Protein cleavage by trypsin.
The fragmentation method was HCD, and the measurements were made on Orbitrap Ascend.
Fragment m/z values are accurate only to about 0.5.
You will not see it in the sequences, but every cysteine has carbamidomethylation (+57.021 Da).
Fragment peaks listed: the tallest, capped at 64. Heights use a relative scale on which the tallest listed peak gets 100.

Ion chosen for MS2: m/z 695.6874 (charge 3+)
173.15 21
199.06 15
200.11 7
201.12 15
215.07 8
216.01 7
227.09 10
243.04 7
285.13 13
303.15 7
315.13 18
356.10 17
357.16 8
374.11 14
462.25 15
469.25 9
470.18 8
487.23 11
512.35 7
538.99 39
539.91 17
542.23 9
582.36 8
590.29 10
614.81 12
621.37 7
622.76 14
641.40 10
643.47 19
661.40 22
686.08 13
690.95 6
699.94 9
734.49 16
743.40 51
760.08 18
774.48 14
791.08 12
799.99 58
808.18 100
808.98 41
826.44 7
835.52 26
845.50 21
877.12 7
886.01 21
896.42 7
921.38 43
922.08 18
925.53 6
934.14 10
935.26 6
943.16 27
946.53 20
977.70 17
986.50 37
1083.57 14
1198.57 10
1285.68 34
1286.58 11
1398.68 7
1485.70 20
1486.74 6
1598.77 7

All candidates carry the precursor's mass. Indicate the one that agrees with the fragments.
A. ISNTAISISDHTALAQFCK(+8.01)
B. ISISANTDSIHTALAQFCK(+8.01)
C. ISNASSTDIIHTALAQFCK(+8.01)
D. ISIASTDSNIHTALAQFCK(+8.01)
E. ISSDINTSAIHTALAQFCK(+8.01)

A; ISNTAISISDHTALAQFCK(+8.01). Count of matched b and y ions: 24 for A, 15 for B, 13 for C, 13 for D and 13 for E.

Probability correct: 0.99
Fragment matches:
799.99  y14++
743.40  y13++
986.50  y18++
1285.68  y11
943.16  y17++
835.52  y15++
661.40  y5
886.01  y16++ or b17++
173.15  a2
845.50  y7
946.53  y8
1485.70  y13
643.47  y11++
315.13  y2 or b3
977.70  y18-H2O++
734.49  y13-H2O++
462.25  y3
201.12  b2
1083.57  y9
774.48  y6
791.08  y14-H2O++
1286.58  y11 isotope
487.23  b5
1198.57  y10
934.14  y17-H2O++
590.29  y4
542.23  y9++
699.94  y12++
469.25  b5-H2O
582.36  b6-H2O
826.44  y15-H2O++
1398.68  y12
1598.77  y14
690.95  y12-H2O++
1486.74  y13 isotope